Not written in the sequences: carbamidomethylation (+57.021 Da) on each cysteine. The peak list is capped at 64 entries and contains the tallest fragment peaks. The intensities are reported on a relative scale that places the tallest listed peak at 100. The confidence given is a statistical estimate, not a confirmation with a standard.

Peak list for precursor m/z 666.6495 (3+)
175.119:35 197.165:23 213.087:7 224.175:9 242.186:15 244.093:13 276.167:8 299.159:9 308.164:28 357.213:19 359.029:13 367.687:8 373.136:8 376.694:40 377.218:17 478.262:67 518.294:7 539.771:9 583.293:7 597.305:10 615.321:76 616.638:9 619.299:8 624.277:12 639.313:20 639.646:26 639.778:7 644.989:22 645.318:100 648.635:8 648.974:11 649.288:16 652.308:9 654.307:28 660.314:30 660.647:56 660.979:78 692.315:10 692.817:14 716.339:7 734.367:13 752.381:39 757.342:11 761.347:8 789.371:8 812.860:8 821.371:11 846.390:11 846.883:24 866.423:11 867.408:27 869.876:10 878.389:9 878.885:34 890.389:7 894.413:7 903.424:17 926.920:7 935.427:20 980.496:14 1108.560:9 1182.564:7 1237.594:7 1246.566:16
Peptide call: KLDQEM[Oxidation]EQLN[Deamidated]HHTTTR
Confidence: confident, 99%
Other possibilities: -
Molecular formula: C81H132N26O31S; Monoisotopic mass: 1996.9273 Da; Precursor error: -0.3 ppm; Explained intensity: 75%; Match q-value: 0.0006; From protein: DNA repair protein RAD50 (RAD50, Q92878); Organism: Homo sapiens; Measured neutral mass: 1996.927 Da
Assignments: y1 175.119, b2-H2O 224.175, b2 242.186, internal DQ 244.093, y2 276.167, y5-H2O 2+ 299.159, y5 2+ 308.164, b3 357.213, y6-H2O 2+ 367.687, internal DQE 373.136, y6 2+ 376.694, y3 377.218, y4 478.262, y5-H2O 597.305, y5 615.321, y10 2+ 619.299, precursor-CH4SO 3+ 645.318, precursor-H2O 3+ 660.647, precursor-NH3 3+ 660.979, b11 2+ 692.315, y11 2+ 692.817, y6-H2O 734.367, y6 752.381, y12 2+ 757.342, b6 761.347, y13-CH4SO 2+ 789.371, y13-NH3 2+ 812.860, y13 2+ 821.371, y14-CH4SO 2+ 846.883, y7 867.408, y14-H2O 2+ 869.876, y14 2+ 878.885, b7 890.389, y15-CH4SO 2+ 903.424, y15-NH3 2+ 926.920, y15 2+ 935.427, y8 980.496, y9 1108.560, b10-CH4SO 1182.564, y10 1237.594, b10 1246.566

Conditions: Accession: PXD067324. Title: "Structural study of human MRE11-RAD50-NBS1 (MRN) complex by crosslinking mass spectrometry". The sample derives from Homo sapiens. The sample: material: purified recombinant MRN complex with ATM and DNA; strain: Expi293F (expression host); treatment: BS3 crosslinking with 80 bp dsDNA, ATP and ATM; extract: in-gel trypsin digest. enzyme=trypsin. The instrument used was Orbitrap Exploris 480. Fragment m/z values are singly charged equivalents where a charge could be assigned, and as recorded otherwise.